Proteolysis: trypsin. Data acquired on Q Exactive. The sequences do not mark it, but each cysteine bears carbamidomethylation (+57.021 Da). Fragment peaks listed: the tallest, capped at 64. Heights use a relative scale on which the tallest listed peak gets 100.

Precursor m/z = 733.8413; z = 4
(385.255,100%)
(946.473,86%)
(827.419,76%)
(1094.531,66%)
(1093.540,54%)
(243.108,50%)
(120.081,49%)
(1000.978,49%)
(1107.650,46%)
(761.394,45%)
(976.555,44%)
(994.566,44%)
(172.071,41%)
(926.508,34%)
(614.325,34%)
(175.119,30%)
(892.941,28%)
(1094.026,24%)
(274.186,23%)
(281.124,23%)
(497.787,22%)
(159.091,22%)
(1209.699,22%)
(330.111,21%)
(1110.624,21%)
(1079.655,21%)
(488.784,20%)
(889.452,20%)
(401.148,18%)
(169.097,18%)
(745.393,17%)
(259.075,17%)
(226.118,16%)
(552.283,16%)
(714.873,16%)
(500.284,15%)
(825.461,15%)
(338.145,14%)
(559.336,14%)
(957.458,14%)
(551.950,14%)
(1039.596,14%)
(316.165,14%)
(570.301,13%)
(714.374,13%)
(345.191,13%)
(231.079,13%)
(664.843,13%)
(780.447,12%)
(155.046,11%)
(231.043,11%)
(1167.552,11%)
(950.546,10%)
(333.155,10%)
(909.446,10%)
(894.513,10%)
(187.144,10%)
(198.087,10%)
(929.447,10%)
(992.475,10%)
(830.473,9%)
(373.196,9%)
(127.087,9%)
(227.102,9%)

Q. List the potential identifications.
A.
1) GNAMGPAFWSEMPEVFHALDADREVR (prob. 99%)

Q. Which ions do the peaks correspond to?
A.
m/z 827.42: y14^2
m/z 243.11: b3
m/z 120.08: Imm-F
m/z 1000.98: y17^2
m/z 172.07: b2
m/z 175.12: y1
m/z 892.94: y15^2
m/z 1094.03: y18^2
m/z 274.19: y2
m/z 159.09: Imm-W
m/z 745.39: y6
m/z 226.12: internal GPA
m/z 552.28: y14^3+i
m/z 714.87: y12^2+i
m/z 559.34: y4
m/z 957.46: y16^2
m/z 551.95: y14^3
m/z 316.17: internal PAF
m/z 714.37: y12^2
m/z 664.84: y11^2
m/z 155.05: b2-17
m/z 1167.55: y19^2

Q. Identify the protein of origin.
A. Enoyl-CoA hydratase echA21 (echA8_8, A0A0E8B8A5), residues 47 to 72 (shared; other genes: 3).